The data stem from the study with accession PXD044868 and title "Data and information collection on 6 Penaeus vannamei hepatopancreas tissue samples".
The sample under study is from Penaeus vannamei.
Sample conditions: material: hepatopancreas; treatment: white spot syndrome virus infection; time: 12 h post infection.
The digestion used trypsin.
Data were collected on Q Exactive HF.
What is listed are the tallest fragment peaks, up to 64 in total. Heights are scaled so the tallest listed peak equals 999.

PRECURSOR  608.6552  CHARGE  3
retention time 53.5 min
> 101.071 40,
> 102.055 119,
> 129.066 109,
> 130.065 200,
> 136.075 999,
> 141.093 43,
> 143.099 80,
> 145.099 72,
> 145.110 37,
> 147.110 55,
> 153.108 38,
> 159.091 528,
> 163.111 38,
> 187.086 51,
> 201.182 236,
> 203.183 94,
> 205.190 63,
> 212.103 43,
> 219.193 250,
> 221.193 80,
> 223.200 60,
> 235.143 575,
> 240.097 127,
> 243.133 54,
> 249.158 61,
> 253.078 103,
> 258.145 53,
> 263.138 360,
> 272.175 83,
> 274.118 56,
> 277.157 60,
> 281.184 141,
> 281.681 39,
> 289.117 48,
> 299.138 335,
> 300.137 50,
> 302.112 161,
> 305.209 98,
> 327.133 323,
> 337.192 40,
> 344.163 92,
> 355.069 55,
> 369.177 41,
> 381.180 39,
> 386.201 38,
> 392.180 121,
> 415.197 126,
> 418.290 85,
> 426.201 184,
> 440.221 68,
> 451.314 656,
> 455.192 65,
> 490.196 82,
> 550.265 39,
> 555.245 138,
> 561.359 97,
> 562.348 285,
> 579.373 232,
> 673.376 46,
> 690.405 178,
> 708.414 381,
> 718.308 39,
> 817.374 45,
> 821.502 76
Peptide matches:
1. VYYYLDWIEQK(itraq8)	0.99
Precursor mass error: -0.6 ppm
Explained intensity: 66%
Cleavages seen: 7 of 10
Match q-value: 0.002
Ions assigned: {"451.314": "y1", "579.373": "y2", "708.414": "y3", "821.502": "y4", "263.138": "b2", "426.201": "b3", "817.374": "b6", "562.348": "y2-NH3", "281.681": "y2-NH3++", "690.405": "y3-H2O", "235.143": "a2", "243.133": "int. IE", "274.118": "int. DW-CO", "299.138": "int. YY-CO", "302.112": "int. DW", "327.133": "int. YY", "392.180": "int. YLD", "415.197": "int. LDW", "490.196": "int. YYY", "555.245": "int. YYLD", "101.071": "immonium Q", "102.055": "immonium E", "136.075": "immonium Y", "159.091": "immonium W"}